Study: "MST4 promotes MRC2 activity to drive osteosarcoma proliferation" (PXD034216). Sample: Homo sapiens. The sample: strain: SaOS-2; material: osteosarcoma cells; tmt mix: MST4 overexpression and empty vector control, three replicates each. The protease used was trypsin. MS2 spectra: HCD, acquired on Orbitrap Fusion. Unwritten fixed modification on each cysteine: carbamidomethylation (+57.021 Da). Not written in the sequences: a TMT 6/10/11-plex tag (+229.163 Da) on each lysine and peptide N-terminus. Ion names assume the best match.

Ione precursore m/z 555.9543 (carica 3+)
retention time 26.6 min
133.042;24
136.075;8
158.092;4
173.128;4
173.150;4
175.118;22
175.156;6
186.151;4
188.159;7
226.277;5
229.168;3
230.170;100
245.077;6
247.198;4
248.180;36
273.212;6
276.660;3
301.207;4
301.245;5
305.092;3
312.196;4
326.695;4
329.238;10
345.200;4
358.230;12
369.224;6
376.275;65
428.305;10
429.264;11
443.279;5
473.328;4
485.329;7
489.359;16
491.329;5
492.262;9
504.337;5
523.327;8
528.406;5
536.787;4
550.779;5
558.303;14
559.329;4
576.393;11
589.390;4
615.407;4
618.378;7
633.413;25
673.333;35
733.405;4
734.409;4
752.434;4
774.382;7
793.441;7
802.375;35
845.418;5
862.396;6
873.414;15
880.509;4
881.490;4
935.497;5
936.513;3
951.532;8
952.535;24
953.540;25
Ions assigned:
imm. C(cam) 133.042
tag ion 230.170
internal CGS 305.092
b1 358.230
y1 376.275
b2 429.264
y2 489.359
b3 558.303
y3 576.393
y4-H2O 615.407
y4 633.413
b4 673.333
a5 774.382
y5 793.441
b5 802.375
a6 845.418
b6 873.414
Assignment: QAEDEACGSIK (99%)
Elemental formula: C63[13C]8H118N16[15N]2O25S
Monoisotopic mass: 1664.8445 Da
Mass error: -2.1 ppm
Share of listed intensity explained: 54%
Protein match: Mitoguardin 1 (MIGA1, Q8NAN2)
Neutral mass: 1664.841 Da